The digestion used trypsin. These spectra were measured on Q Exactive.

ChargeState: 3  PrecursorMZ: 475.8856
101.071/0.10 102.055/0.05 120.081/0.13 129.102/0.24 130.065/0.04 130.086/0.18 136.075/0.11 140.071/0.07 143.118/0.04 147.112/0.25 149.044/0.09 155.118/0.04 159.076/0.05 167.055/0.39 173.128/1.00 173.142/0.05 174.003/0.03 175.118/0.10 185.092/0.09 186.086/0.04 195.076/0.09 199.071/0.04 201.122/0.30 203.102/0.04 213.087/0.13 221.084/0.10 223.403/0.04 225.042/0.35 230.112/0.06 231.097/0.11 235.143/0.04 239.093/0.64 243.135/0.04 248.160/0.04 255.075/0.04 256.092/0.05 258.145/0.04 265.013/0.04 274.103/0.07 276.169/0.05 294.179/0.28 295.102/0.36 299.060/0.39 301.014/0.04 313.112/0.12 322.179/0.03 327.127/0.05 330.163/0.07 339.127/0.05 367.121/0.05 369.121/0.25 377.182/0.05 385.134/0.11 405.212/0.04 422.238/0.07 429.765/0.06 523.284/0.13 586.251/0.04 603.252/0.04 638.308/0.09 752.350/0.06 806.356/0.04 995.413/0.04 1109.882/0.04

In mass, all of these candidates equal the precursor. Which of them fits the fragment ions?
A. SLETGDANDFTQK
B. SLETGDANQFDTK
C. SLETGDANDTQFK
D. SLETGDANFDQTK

Candidate C. The b and y ions that match come to 7 for A, 7 for B, 9 for C and 7 for D.

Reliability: almost certain
Fragment matches: 101.07 [immonium Q] | 102.06 [immonium E] | 120.08 [immonium F] | 129.10 [y1-H2O] | 130.09 [y1-NH3] | 147.11 [y1] | 173.13 [a2] | 201.12 [b2] | 256.09 [int. TGD-H2O] | 274.10 [int. TGD] | 276.17 [y2-H2O] | 294.18 [y2] | 330.16 [b3] | 377.18 [int. TQF] | 405.21 [y3-NH3] | 422.24 [y3] | 523.28 [y4] | 603.25 [b6] | 638.31 [y5] | 752.35 [y6] | 806.36 [y7-NH3]